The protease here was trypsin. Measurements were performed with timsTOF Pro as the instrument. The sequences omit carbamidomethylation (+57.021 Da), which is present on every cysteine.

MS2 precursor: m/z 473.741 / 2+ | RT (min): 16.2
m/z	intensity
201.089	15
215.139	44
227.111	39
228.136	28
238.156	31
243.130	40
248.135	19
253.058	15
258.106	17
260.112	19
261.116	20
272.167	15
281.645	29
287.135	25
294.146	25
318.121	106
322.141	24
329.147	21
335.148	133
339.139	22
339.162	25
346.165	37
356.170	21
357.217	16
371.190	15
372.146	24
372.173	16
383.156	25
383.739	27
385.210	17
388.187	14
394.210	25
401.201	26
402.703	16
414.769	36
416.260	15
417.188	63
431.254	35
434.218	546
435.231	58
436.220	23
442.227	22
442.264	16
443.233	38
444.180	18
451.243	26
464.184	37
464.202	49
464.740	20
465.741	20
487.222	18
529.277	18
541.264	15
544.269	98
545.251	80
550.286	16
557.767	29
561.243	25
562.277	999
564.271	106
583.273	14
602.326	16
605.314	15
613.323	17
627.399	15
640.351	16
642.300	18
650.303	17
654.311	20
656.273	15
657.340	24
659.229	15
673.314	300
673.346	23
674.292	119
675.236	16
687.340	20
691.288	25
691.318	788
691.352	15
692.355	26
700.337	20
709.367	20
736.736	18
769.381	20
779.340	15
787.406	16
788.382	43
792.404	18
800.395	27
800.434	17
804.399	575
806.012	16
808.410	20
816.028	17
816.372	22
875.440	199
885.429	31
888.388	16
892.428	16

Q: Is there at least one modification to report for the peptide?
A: No modifications to list.

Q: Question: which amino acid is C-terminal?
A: Arginine (R).

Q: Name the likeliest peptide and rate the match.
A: AALEQVCR
Match confidence: 99%

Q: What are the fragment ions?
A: {"int(QV)": 228.136, "b3-H2O": 238.156, "y4 2+": 281.645, "y2-NH3": 318.121, "y2": 335.148, "y5 2+": 346.165, "int(LEQ)": 371.190, "b4": 385.210, "y6 2+": 402.703, "y3-NH3": 417.188, "y3": 434.218, "int(ALEQ)": 442.227, "precursor-H2O 2+": 464.740, "y4-H2O": 544.269, "y4-NH3": 545.251, "y4": 562.277, "y5-H2O": 673.314, "y5-NH3": 674.292, "y5": 691.318, "y6": 804.399, "y7": 875.440}

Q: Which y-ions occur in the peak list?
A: y2, y3, y4, y5, y6 and y7.

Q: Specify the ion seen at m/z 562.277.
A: m/z 562.277 is assigned as y4, that is, the last 4 residues (QVCR), charge 1+.

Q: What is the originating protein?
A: NAD(P)H-quinone reductase (CCNA_00279, A0A0H3C375), residues 99 to 106.